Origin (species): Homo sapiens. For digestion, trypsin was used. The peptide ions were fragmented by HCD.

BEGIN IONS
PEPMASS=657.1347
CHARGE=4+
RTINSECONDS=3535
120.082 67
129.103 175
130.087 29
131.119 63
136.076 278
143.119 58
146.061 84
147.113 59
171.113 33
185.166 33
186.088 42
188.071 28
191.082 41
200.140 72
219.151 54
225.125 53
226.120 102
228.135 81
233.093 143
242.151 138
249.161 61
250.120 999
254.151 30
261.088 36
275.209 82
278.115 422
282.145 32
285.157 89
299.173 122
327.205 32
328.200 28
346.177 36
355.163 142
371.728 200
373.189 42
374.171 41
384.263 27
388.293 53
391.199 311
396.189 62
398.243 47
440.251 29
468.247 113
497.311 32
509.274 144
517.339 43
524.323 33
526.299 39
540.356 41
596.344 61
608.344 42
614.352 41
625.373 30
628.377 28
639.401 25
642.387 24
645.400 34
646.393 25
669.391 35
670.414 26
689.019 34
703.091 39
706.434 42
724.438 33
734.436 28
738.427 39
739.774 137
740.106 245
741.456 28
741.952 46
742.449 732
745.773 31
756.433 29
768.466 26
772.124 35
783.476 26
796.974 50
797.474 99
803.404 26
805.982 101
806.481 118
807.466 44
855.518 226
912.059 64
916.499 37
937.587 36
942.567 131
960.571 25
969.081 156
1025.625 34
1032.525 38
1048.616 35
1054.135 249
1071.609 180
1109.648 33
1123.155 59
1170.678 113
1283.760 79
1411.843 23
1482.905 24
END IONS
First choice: NYIQGINLVQAKKLVESLPQEIK (confidence 0.98)
Modified residues: none; Chemical formula: C119H201N31O35; Theoretical neutral mass: 2624.4901 Da; Precursor mass error: +7.4 ppm; Bonds covered: 13 of 22; From protein: Large ribosomal subunit protein bL12m (MRPL12, P52815); Observed mass: 2624.510 Da
Assigned peaks: {"129.10": "y1-H2O", "130.09": "y1-NH3", "136.08": "immonium Y", "143.12": "internal-GI-CO", "147.11": "y1", "171.11": "internal-GI", "186.09": "internal-QG", "200.14": "internal-AK", "226.12": "internal-PQ", "228.14": "internal-IN", "242.15": "internal-IQ", "250.12": "a2", "261.09": "b2-NH3", "278.12": "b2", "285.16": "internal-GIN", "299.17": "y5-NH3++", "327.21": "internal-NLV", "328.20": "internal-QAK", "355.16": "internal-PQE", "373.19": "b3-H2O", "374.17": "b3-NH3", "391.20": "b3", "398.24": "internal-GINL", "468.25": "internal-LPQE", "596.34": "y5-H2O", "614.35": "y5", "642.39": "y11++", "646.39": "y17+++", "703.09": "y19+++", "706.43": "y12++", "741.95": "y13++", "745.77": "y20+++", "783.48": "y21+++", "796.97": "y14-H2O++", "797.47": "y14-NH3++", "803.40": "b7", "805.98": "y14++", "806.48": "y14++ iso1", "855.52": "y15++", "912.06": "y16++", "916.50": "b8", "960.57": "y17-NH3++", "969.08": "y17++", "1025.63": "y18++", "1054.14": "y19++", "1109.65": "y20-NH3++", "1283.76": "y11", "1411.84": "y12", "1482.91": "y13"}